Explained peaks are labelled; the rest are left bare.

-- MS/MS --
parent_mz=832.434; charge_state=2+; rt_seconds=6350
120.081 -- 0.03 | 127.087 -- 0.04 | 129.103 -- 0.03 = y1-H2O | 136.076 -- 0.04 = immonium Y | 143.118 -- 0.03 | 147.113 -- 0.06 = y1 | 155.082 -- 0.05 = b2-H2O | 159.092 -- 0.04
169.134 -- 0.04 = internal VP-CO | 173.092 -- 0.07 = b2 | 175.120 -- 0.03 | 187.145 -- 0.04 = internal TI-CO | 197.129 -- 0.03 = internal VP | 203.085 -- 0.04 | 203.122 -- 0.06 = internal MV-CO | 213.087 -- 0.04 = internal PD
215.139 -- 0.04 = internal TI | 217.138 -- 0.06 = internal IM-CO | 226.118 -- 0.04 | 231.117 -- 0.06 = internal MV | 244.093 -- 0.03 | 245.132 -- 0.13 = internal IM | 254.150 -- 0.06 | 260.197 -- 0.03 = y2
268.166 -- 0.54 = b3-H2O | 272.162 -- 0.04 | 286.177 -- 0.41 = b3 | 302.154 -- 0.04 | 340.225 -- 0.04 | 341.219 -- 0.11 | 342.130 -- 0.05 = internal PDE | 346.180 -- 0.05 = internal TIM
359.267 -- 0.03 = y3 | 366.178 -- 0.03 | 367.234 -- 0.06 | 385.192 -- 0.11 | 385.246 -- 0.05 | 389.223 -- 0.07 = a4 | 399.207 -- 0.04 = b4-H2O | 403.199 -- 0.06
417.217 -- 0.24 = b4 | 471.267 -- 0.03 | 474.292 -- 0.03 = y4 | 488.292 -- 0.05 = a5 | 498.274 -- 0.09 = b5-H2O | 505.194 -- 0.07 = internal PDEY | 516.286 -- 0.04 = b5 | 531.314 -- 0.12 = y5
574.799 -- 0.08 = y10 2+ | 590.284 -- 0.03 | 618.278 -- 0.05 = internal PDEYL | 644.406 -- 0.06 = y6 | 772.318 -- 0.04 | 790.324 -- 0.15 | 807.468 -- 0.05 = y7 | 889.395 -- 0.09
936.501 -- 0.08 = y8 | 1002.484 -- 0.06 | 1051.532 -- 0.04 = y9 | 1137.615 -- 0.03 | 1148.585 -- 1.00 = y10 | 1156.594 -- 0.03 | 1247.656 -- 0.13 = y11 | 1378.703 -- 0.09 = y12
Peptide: ATIMVPDEYLGDVLK (almost certain)
Modifications: none
Monoisotopic mass: 1662.8539 Da
Matched intensity: 76%
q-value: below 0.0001
Taxon: Paracoccus denitrificans
Measured neutral mass: 1662.853 Da
Residues whose order the peaks leave open: A1-T2

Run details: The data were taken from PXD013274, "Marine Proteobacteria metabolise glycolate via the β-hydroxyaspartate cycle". Sampled organism(s): Paracoccus denitrificans PD1222. Sample conditions: strain: PD1222; material: cells; time: mid-exponential phase; extract: SDS lysate, tryptic peptides (SP3). The peptides result from digestion with trypsin. Spectrometer: Q Exactive.